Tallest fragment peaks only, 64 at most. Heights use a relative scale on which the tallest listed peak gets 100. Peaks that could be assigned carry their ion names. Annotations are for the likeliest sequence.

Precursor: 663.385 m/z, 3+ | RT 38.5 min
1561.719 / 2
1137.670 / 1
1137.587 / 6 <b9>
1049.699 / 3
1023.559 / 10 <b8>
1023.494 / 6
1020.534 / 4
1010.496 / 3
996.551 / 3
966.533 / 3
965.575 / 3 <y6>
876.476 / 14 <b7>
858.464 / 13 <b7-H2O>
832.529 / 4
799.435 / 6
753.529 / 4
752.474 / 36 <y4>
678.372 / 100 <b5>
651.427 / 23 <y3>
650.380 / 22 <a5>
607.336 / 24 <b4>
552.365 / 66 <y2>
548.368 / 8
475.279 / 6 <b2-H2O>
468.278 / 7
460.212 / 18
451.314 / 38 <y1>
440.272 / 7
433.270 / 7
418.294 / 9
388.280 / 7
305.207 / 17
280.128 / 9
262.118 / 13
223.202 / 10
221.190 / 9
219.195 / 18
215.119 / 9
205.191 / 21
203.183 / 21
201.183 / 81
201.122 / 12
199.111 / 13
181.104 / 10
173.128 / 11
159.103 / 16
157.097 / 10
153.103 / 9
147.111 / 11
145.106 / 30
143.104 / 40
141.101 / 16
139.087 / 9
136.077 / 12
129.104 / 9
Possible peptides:
#1 (+304.21)-STGGAPTFNVTVTK(+304.21) (90%)
Elemental formula: C74[13C]14H146N22[15N]2O27
Intensity explained: 41%
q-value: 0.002
Organism: Homo sapiens
Observed mass: 1987.133 Da
Order not shown by the fragments: S1-G4, P6-T7

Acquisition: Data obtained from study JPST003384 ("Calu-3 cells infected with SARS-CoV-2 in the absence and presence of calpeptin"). The biological source of the sample is Homo sapiens. Sample conditions: strain: Calu-3; material: cells. Enzymatic digestion was performed using trypsin. Mass spectrometer: TripleTOF 5600.